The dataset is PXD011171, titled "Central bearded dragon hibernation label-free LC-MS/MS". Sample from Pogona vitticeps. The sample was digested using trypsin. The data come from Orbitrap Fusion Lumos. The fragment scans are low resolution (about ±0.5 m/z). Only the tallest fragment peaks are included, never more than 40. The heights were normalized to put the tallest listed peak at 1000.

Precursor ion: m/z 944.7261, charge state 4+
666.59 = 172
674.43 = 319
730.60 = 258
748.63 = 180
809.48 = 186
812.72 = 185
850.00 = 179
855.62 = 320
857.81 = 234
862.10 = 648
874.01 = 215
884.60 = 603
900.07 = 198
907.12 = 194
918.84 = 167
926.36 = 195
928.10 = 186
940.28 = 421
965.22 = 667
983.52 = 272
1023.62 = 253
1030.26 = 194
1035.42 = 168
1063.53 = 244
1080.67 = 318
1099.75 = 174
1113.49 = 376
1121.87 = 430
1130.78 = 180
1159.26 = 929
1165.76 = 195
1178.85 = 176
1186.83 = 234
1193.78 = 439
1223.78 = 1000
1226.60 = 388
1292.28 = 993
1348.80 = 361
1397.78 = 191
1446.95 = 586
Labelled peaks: b(6) (674.43); b(13)^2 or y(18)^3 (730.60); b(16)-H2O^2 (850.00); y(22)^3 (862.10); b(8) (884.60); b(17)-H2O^2 (907.12); b(24)^3 (918.84); p-H2O^4 (940.28); y(9) (1023.62); b(10) (1080.67); y(19)^2 (1130.78); y(20)^2 (1159.26); a(11) (1165.76); b(11) (1193.78); y(21)^2 (1223.78); y(22)^2 (1292.28); y(23)^2 (1348.80); y(25)^2 (1446.95)
Potential peptides: {"LRAGYIPIPVIHEGAENRQQPSYYSGYQPGMQR": "high"}
Modifications: none
Formula: C168H255N49O49S
Calculated mass: 3774.8689 Da
Precursor error: +1.7 ppm
Bonds covered: 8 of 32
Source protein: BAG family molecular chaperone regulator 3 (BAG3, A0A6J0T4C0)
Residues: 89-121
Taxon: Pogona vitticeps
Neutral mass: 3774.875 Da